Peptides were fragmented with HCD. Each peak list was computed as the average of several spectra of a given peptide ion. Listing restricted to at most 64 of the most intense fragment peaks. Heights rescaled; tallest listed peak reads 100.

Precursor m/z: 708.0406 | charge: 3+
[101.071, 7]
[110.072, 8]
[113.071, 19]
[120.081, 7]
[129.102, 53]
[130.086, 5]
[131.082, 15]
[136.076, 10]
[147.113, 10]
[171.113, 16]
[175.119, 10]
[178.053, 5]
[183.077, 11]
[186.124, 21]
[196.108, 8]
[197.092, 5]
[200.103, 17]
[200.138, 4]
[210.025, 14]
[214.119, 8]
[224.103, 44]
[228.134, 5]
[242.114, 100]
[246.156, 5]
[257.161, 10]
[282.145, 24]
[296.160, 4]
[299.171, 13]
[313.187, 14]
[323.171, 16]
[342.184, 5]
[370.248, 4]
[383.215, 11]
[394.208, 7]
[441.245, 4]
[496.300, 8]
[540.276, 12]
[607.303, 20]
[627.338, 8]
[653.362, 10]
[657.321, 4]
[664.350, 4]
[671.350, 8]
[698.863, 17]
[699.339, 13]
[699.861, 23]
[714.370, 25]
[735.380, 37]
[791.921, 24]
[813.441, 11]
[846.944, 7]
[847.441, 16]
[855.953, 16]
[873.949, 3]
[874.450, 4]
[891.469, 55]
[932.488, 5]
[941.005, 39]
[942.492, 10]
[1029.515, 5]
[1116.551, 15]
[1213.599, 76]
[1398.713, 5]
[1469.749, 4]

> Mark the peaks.
175.119 is y1 +R; 246.156 is y2 +A; 383.215 is y3 +H; 496.300 is y4 +I; 627.338 is y5 +M; 714.370 is y6 +S; 813.441 is y7 +V; 1029.515 is y9 +SE; 1116.551 is y10 +S; 1213.599 is y11 +P; 607.303 is y11++; 671.350 is y12++ +K; 1398.713 is y13 +G; 699.861 is y13++; 1469.749 is y14 +A; 735.380 is y14++; 791.921 is y15++ +I; 855.953 is y16++ +Q; 891.469 is y17++ +A; 941.005 is y18++ +V; 242.114 is b2 +[+42.0106]-AQ; 540.276 is b5 +VAQ; 653.362 is b6 +I; 846.944 is y16-H2O++; 847.441 is y16-NH3++; 932.488 is y18-NH3++; 224.103 is b2-H2O; 323.171 is b3-H2O; 394.208 is b4-H2O; 214.119 is a2; 313.187 is a3; 171.113 is internal-VA; 186.124 is internal-GK; 200.103 is internal-AQ; 200.138 is internal-QV-CO; 228.134 is internal-QV; 257.161 is internal-AGK; 299.171 is internal-QVA; 370.248 is internal-IAGK; 101.071 is imm(Q); 110.072 is imm(H)

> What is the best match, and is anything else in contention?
{"[+42.0106]-AQVAQIAGKPSSEVSMIHAR": 0.99}

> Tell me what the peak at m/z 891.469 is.
The m/z 891.469 peak is y17++, meaning the last 17 residues (AQIAGKPSSEVSMIHAR), charge 2+.

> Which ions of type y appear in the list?
y1, y2, y3, y4, y5, y6, y7, y9, y10, y11, y12, y13, y14, y15, y16, y17 and y18.